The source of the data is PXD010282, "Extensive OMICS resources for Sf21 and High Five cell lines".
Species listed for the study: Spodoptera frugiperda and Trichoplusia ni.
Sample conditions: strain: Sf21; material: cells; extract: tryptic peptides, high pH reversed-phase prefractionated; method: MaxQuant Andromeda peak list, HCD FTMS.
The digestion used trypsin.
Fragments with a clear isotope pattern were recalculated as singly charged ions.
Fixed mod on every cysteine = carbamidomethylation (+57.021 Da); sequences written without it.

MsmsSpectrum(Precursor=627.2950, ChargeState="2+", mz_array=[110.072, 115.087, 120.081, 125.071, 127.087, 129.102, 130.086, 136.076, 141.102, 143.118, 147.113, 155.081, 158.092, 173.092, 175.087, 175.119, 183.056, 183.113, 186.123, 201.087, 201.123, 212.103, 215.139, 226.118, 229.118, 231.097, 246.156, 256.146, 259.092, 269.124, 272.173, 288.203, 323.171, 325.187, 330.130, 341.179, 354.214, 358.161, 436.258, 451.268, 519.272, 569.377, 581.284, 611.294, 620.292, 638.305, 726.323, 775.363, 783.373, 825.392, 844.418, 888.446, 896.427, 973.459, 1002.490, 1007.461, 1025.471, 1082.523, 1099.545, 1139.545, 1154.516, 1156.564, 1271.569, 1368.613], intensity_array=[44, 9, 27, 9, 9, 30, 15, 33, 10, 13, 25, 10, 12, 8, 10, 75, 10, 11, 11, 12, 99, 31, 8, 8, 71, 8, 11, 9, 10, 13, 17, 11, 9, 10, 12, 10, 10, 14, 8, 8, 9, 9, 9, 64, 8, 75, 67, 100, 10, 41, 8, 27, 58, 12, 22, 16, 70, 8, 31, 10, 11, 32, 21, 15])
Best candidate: VEEAVDCYLR [0.99]
Modified residues: only the fixed ones
Elemental formula: C53H84N14O19S
Share of listed intensity explained: 47%
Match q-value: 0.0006
Organism: Spodoptera frugiperda
Order not fixed by the main ion series: none
Ion assignments: 136.076 imm(Y); 158.092 y(1)-NH3; 173.092 EA-CO internal; 175.119 y(1); 201.087 EA internal; 201.123 a(2); 229.118 b(2); 231.097 EE-CO internal; 259.092 EE internal; 288.203 y(2); 330.130 EEA internal; 358.161 b(3); 451.268 y(3); 611.294 y(4); 726.323 y(5); 825.392 y(6); 896.427 y(7); 1007.461 y(8)-H2O; 1025.471 y(8); 1154.516 y(9)